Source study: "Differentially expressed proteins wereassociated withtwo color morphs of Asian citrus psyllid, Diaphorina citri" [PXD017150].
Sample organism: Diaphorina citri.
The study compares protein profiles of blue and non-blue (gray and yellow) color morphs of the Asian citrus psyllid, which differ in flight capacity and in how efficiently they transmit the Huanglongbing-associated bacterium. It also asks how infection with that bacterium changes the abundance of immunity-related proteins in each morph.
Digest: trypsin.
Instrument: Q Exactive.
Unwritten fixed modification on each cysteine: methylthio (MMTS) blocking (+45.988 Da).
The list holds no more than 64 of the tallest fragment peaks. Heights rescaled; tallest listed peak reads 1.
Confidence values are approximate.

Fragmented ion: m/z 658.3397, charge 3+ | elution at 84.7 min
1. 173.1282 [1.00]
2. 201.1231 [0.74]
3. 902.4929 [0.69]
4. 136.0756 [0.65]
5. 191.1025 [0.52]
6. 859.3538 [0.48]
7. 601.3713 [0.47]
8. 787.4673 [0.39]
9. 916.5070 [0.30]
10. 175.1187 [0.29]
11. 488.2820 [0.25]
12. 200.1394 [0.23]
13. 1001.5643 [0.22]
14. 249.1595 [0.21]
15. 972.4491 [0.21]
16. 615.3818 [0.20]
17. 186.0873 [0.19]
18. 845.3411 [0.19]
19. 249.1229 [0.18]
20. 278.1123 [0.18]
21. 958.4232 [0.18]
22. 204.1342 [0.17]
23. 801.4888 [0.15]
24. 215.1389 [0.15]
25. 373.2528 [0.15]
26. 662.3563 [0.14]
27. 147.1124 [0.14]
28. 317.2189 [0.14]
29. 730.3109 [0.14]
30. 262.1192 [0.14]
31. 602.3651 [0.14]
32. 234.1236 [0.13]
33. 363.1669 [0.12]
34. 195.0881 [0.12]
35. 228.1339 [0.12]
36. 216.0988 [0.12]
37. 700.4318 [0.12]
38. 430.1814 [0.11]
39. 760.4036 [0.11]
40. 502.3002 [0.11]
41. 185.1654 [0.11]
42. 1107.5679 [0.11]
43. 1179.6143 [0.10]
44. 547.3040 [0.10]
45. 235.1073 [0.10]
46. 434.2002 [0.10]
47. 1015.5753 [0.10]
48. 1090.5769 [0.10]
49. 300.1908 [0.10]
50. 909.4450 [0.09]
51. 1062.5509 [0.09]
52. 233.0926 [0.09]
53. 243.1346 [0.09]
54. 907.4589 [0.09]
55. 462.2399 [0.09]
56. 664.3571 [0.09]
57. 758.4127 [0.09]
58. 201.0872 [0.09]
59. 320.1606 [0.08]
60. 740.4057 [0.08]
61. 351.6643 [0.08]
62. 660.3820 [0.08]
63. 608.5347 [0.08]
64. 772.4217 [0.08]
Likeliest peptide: GHYTE(me)GAELVDSVLDVVR - 0.80
Precursor neutral mass: 1971.997 Da
Ion assignments: y8 at 902.4929, immonium Y at 136.0756, b8 at 859.3538, y5 at 601.3713, y7 at 787.4673, y1 at 175.1187, y4 at 488.2820, y9 at 1001.5643, b9 at 972.4491, y3 at 373.2528, b7 at 730.3109, b2 at 195.0881, y6 at 700.4318, b8(2+) at 430.1814, SVL internal at 300.1908